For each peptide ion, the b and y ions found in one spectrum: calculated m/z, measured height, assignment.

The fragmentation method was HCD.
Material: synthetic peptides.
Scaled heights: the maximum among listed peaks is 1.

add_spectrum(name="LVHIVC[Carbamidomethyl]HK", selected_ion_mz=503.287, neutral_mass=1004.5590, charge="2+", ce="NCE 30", mz=np.array([147.113, 213.160, 284.172, 350.219, 397.211, 444.202, 446.745, 463.303, 543.271, 656.355, 793.414]), intensity=np.array([0.536, 0.041, 0.044, 0.312, 1.000, 0.130, 0.084, 0.027, 0.332, 0.324, 0.302]), label=["y1", "b2", "y2", "b3", "y6^2", "y3", "y7^2", "b4", "y4", "y5", "y6"])

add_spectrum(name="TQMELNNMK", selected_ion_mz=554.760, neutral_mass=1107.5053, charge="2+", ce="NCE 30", mz=np.array([147.113, 230.114, 278.153, 392.196, 504.236, 506.239, 619.323, 748.366, 831.367, 879.406]), intensity=np.array([0.164, 0.670, 0.024, 0.084, 0.027, 0.138, 0.219, 0.286, 0.025, 1.000]), label=["y1", "b2", "y2", "y3", "y8^2", "y4", "y5", "y6", "b7", "y7"])

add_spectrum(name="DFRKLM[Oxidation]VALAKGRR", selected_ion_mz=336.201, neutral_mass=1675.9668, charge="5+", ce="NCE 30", mz=np.array([175.119, 194.624, 196.463, 234.157, 258.672, 294.190, 330.695, 350.732, 386.251, 388.242, 404.213, 419.204, 435.785, 453.747, 516.336, 547.299, 587.374, 660.383]), intensity=np.array([0.404, 0.034, 0.029, 0.051, 0.280, 1.000, 0.043, 0.670, 0.327, 0.086, 0.069, 0.027, 0.031, 0.082, 0.033, 0.035, 0.025, 0.038]), label=["y1", "y3^2", "y5^3", "y6^3", "y4^2", "y5^2", "b5^2", "y6^2", "y7^2", "y3", "b6^2", "b3", "y8^2", "b7^2", "y4", "b4", "y5", "b5"])

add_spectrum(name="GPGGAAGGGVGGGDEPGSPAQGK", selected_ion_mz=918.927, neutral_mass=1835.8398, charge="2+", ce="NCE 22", mz=np.array([204.134, 332.193, 340.162, 411.199, 500.283, 681.331, 741.389, 870.432, 967.423, 1096.465, 1156.523, 1337.572, 1426.656, 1497.693]), intensity=np.array([0.456, 0.220, 0.248, 0.330, 0.977, 0.345, 1.000, 0.302, 0.398, 0.550, 0.668, 0.552, 0.351, 0.211]), label=["y2", "y3", "b5", "b6", "y5", "b10", "y8", "y9", "b14", "b15", "y13", "b18", "y17", "y18"])

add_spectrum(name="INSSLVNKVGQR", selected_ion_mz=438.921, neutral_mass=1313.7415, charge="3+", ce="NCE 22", mz=np.array([175.119, 228.134, 230.137, 294.185, 303.178, 315.166, 351.206, 360.199, 400.741, 402.198, 428.748, 457.283, 459.267, 500.799, 515.282, 544.315, 587.362, 601.336, 614.351, 701.405, 800.474, 856.489, 913.558, 1000.590]), intensity=np.array([0.007, 0.128, 0.005, 0.005, 0.003, 0.015, 0.028, 0.055, 0.057, 0.008, 0.002, 0.083, 0.043, 0.106, 0.004, 0.897, 0.015, 1.000, 0.004, 0.038, 0.022, 0.004, 0.005, 0.004]), label=["y1", "b2", "y4^2", "y5^2", "y2", "b3", "y6^2", "y3", "y7^2", "b4", "b8^2", "y8^2", "y4", "y9^2", "b5", "y10^2", "y5", "y11^2", "b6", "y6", "y7", "b8", "y8", "y9"])

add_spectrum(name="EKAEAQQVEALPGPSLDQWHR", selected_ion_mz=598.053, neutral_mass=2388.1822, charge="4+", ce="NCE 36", mz=np.array([175.119, 258.145, 312.178, 329.182, 346.842, 371.175, 393.193, 398.200, 427.717, 442.727, 458.225, 471.233, 498.257, 507.249, 519.759, 529.262, 548.270, 596.797, 626.316, 653.339, 657.320, 741.343, 785.379, 854.427, 884.447, 941.459, 1013.490, 1038.512, 1039.513, 1066.530, 1084.527, 1095.533, 1192.586, 1305.670]), intensity=np.array([0.209, 0.044, 0.132, 0.054, 0.010, 0.012, 0.031, 0.056, 0.024, 0.023, 0.024, 0.042, 0.105, 0.017, 0.497, 0.051, 0.342, 1.000, 0.300, 0.068, 0.095, 0.255, 0.133, 0.164, 0.029, 0.186, 0.020, 0.146, 0.087, 0.015, 0.042, 0.243, 0.287, 0.012]), label=["y1", "b2", "y2", "b3", "y8^3", "y5^2", "b7^2", "y10^3", "y6^2", "b8^2", "b4", "y7^2", "y3", "b9^2", "y8^2", "b5", "y9^2", "y10^2", "y4", "y11^2", "b6", "y5", "b7", "y6", "b8", "y7", "b9", "y8", "b19^2", "y19^2", "b10", "y9", "y10", "y11"])

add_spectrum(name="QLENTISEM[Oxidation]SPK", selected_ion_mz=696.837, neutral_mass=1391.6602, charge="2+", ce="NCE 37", mz=np.array([147.113, 242.150, 244.166, 331.198, 371.193, 478.233, 607.276, 694.308, 807.392, 908.439, 1022.482, 1151.525, 1264.609]), intensity=np.array([0.154, 0.246, 0.896, 0.471, 0.142, 0.299, 0.152, 1.000, 0.319, 0.168, 0.174, 0.161, 0.014]), label=["y1", "b2", "y2", "y3", "b3", "y4", "y5", "y6", "y7", "y8", "y9", "y10", "y11"])